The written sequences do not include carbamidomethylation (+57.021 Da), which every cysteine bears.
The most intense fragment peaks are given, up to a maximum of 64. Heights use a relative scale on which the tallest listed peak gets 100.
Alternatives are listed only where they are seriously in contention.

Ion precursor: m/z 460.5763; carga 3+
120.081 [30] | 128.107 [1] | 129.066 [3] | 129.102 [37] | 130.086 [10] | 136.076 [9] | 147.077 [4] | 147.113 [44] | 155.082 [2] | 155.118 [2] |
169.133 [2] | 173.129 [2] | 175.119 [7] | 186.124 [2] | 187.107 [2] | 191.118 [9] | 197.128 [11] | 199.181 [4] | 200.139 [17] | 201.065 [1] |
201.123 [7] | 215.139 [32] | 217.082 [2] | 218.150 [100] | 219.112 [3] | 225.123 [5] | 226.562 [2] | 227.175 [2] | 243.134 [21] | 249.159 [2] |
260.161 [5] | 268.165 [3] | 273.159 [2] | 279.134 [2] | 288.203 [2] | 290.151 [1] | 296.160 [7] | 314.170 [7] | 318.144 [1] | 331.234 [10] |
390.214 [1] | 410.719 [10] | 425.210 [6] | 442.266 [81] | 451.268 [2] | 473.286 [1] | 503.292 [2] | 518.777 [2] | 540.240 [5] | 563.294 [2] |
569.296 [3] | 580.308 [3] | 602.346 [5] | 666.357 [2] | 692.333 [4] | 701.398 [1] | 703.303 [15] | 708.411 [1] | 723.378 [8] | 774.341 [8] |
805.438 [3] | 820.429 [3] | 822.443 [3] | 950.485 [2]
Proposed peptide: EITDVNKEYLR
Est. probability: 0.95
Formula: C60H98N16O21
Bond coverage: 8 of 10
Source protein: Glucose-1-phosphate thymidylyltransferase (Ferpe_1103, H9UCG4)
Location: 217-227
Order not shown by the fragments: E1-I2, D4-V5
Assignments: {"175.119": "y1", "288.203": "y2", "451.268": "y3", "580.308": "y4", "708.411": "y5", "822.443": "y6", "518.777": "y8^2+", "569.296": "y9^2+", "243.134": "b2", "563.294": "y4-NH3", "225.123": "b2-H2O", "215.139": "a2", "136.076": "immonium Y"}

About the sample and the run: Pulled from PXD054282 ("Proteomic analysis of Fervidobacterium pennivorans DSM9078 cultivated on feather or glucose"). This sample is of Fervidobacterium pennivorans DSM 9078 origin. The sample: strain: DSM 9078; genome: CP003260. The digest was prepared with trypsin. The instrument used was Orbitrap Exploris 480.